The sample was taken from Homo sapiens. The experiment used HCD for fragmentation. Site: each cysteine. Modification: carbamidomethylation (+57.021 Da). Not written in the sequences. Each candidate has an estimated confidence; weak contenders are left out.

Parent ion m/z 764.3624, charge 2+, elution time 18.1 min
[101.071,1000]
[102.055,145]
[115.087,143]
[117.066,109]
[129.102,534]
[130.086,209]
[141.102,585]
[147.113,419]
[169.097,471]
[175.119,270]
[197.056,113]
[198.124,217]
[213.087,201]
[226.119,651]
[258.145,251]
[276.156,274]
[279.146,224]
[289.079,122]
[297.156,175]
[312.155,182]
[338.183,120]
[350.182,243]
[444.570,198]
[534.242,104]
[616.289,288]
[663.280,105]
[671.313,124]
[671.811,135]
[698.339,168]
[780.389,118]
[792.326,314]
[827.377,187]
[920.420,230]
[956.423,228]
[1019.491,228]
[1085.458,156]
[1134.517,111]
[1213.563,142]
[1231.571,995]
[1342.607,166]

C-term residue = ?
Lysine (K).

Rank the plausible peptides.
1) APQPDVKEEEEEK (prob. 99%)

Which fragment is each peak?
147.113	y(1)+ +K
276.156	y(2)+ +E
534.242	y(4)+ +EE
663.280	y(5)+ +E
792.326	y(6)+ +E
920.420	y(7)+ +K
1019.491	y(8)+ +V
1134.517	y(9)+ +D
1231.571	y(10)+ +P
616.289	y(10)++
169.097	b(2)+ +AP
297.156	b(3)+ +Q
129.102	y(1)-H2O+
130.086	y(1)-NH3+
258.145	y(2)-H2O+
1213.563	y(10)-H2O+
1342.607	y(11)-NH3+
671.313	y(11)-H2O++
671.811	y(11)-NH3++
279.146	b(3)-H2O+
141.102	a(2)+
198.124	internal PQ-CO
213.087	internal PD
226.119	internal PQ
312.155	internal PDV
698.339	internal PDVKEE
101.071	imm(Q)
102.055	imm(E)

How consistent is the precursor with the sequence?
By calculation the m/z is 764.3623, which means an error of +0.1 ppm.

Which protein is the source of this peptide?
Calnexin (CANX, P27824), residues 519 to 531.

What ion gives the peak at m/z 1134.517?
The annotation at m/z 1134.517 is y(9)+, which stands for the last 9 residues (DVKEEEEEK), charge 1+.